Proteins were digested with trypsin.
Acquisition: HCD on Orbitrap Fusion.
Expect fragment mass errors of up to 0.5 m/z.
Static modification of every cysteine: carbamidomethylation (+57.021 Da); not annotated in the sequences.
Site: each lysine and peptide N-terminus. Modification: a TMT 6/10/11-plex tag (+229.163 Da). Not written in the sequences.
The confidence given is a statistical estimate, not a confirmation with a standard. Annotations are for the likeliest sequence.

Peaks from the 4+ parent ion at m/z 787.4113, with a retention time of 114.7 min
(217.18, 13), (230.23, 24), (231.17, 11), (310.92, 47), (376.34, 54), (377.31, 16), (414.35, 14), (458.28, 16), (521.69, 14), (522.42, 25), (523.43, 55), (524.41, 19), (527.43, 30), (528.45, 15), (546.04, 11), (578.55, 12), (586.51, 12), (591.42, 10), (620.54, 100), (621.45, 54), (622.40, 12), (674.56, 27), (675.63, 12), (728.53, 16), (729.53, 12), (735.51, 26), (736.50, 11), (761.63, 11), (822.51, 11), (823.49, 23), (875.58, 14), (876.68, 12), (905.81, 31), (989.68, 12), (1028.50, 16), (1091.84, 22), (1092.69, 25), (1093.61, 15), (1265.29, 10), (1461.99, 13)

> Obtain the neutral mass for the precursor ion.
The m/z less the proton mass (1.00728), all multiplied by 4, is 3145.616 Da.

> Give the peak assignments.
620.54 is y3+ | 523.43 is y2+ | 376.34 is y1+ | 621.45 is y3+ iso1 | 310.92 is y3++ | 905.81 is b14++ | 527.43 is b3+ | 674.56 is b4+ | 735.51 is y4+ | 1091.84 is b17++ | 524.41 is y2+ iso1 | 377.31 is y1+ iso1 | 1093.61 is y7+ | 875.58 is b6+ | 414.35 is b2+ | 675.63 is b4+ iso1 | 989.68 is b7+ | 736.50 is y4+ iso1 | 761.63 is b5+ | 546.04 is b8++

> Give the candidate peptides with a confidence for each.
ALLFSNNTQELHPDPFQTEDPFK (confidence 99%)

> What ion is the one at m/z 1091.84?
m/z 1091.84 is due to b17++, that is, the first 17 residues (ALLFSNNTQELHPDPFQ), charge 2+.